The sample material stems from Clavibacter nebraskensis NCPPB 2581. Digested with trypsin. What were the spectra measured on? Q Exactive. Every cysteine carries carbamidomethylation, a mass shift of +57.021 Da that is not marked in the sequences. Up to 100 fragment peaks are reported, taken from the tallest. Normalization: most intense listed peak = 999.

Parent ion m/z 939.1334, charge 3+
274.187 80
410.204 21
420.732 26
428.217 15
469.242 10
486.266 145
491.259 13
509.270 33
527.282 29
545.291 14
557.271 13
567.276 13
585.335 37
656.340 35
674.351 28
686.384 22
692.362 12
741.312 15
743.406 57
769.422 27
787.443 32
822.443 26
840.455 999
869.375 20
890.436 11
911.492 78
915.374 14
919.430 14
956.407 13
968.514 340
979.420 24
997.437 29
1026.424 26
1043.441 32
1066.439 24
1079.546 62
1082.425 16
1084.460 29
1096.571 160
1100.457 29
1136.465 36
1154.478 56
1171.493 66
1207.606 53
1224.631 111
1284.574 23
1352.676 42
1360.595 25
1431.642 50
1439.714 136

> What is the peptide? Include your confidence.
GSTVTVFISSGPDQSQQQGAPGTVPDVR (firm, 99%)

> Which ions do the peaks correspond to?
| m/z | ion |
|---|---|
| 840.46 | y8 |
| 968.51 | y10 |
| 1096.57 | y11 |
| 486.27 | y4 |
| 1439.71 | y14 |
| 1224.63 | y12 |
| 274.19 | y2 |
| 911.49 | y9 |
| 1079.55 | y11-NH3 |
| 743.41 | y7 |
| 1207.61 | y12-NH3 |
| 585.34 | y5 |
| 527.28 | b6-H2O |
| 674.35 | b7-H2O |
| 822.44 | y8-H2O |
| 420.73 | y8²⁺ |
| 686.38 | y6 |
| 428.22 | b5-H2O |
| 545.29 | b6 |
| 567.28 | int(PGTVPD) |
| 692.36 | b7 |
| 890.44 | y17²⁺ |
| 469.24 | y4-NH3 |

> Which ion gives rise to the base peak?
Identity of m/z 840.455: y8 - the last 8 residues (PGTVPDVR), charge 1+.

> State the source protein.
Penicillin-binding protein (pbpD, A0AAI8ZH31), residues 762 to 789.

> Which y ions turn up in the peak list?
y2, y4, y5, y6, y7, y8, y9, y10, y11, y12, y14 and y17.